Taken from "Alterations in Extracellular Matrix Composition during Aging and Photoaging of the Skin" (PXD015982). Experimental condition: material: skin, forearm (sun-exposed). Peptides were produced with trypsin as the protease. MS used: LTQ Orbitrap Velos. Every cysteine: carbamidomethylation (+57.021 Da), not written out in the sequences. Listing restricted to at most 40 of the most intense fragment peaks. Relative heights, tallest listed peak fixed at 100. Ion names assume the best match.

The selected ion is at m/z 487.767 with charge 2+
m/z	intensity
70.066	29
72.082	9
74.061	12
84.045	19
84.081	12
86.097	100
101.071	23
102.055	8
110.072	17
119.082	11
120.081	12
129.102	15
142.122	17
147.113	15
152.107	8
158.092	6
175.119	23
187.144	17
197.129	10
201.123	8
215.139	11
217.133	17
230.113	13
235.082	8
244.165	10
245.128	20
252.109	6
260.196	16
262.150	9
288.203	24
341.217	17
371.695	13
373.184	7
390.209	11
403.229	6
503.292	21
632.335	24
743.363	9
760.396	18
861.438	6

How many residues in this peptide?
It has 8 residues.

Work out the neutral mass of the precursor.
Computed: 973.519 Da. Method: (m/z − 1.00728) × 2.

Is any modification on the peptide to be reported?
No, nothing to report.

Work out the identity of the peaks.
- 175.119: y1
- 262.150: y2
- 390.209: y3
- 503.292: y4
- 632.335: y5
- 760.396: y6
- 861.438: y7
- 215.139: b2
- 158.092: y1-NH3
- 373.184: y3-NH3
- 743.363: y6-NH3
- 371.695: y6-H2O(2+)
- 197.129: b2-H2O
- 187.144: a2
- 230.113: int(TQ)
- 74.061: Imm-T
- 84.045: Imm-E-H2O
- 86.097: Imm-L/I
- 101.071: Imm-Q
- 102.055: Imm-E

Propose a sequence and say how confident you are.
LTQEIQSR - confident, 99%

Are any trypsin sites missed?
No missed sites.